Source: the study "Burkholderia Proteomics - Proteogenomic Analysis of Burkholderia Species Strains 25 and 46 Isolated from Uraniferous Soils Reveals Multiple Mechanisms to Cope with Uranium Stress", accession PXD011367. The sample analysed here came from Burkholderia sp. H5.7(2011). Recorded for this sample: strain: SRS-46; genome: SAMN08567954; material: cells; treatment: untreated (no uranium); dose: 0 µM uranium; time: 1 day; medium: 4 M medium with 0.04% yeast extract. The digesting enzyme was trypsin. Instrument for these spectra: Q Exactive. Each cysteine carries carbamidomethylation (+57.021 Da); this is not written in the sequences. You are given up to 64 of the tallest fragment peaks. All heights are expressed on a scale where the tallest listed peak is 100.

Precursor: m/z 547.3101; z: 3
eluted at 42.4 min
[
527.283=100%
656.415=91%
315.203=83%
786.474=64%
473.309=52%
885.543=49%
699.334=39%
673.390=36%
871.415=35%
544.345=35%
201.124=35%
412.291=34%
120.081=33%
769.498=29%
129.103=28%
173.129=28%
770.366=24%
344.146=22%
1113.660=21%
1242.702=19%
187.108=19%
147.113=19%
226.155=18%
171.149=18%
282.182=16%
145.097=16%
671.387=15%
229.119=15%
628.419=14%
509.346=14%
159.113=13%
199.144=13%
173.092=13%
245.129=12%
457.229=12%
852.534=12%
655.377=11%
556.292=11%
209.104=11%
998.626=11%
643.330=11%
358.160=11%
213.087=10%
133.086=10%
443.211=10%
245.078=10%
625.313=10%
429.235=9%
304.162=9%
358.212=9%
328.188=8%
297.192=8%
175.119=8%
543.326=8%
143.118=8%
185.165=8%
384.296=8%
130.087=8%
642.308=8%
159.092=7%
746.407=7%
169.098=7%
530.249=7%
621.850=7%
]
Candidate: KGLIPFITAGDPDPAK
How sure: firm, 99%
Mods: none | Calculated mass: 1638.8981 Da | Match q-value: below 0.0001 | Observed mass: 1638.908 Da
Peak labels: 120.08 is imm(F), 129.10 is y1-18, 130.09 is y1-17, 145.10 is internal-TA-28, 147.11 is y1, 169.10 is b2-17, 173.09 is internal-TA, 201.12 is y2-17, 213.09 is internal-DP, 245.13 is internal-PF, 282.18 is b3-17, 297.19 is y3-18, 315.20 is y3, 358.21 is internal-IPF, 384.30 is a4, 412.29 is b4, 509.35 is b5, 527.28 is y5, 628.42 is a6, 642.31 is y6, 656.42 is b6, 699.33 is y7, 769.50 is b7, 770.37 is y8, 852.53 is b8-18, 871.42 is y9
Probable co-eluting peptide: LSVVEDIVLEAPKTK, charge 3, m/z 547.66; its peaks: 473.31 is y4, 544.35 is y5, 643.33 is b6, 673.39 is y6, 786.47 is y7, 885.54 is y8, 998.63 is y9, 1113.66 is y10, 1242.70 is y11